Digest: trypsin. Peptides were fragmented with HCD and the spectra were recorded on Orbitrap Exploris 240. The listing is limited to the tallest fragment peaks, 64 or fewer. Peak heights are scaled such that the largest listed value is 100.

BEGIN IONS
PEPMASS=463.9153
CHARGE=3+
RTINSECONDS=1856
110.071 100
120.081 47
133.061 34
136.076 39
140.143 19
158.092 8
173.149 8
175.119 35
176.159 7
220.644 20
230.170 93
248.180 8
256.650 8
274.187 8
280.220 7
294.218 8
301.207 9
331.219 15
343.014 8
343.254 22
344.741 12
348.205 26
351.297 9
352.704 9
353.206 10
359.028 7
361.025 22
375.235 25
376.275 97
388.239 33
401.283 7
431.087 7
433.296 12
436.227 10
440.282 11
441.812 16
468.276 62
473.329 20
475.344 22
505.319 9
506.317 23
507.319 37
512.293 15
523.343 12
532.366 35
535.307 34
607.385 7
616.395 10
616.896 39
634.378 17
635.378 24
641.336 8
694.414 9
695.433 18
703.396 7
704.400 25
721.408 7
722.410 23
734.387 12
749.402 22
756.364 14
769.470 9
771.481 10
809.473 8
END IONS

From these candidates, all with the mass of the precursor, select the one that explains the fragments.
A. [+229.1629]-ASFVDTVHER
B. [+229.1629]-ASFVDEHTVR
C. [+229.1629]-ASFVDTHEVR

Final answer: B, [+229.1629]-ASFVDEHTVR. Match counts for b and y ions: 8 for A, 12 for B and 9 for C.

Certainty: 99%
Identified fragments:
* 110.071 = imm H
* 120.081 = imm F
* 158.092 = y1-NH3
* 175.119 = y1
* 230.170 = tag ion
* 256.650 = y4++
* 274.187 = y2
* 301.207 = b1
* 375.235 = y3
* 388.239 = b2
* 512.293 = y4
* 535.307 = b3
* 634.378 = b4
* 641.336 = y5
* 721.408 = a5
* 749.402 = b5
* 756.364 = y6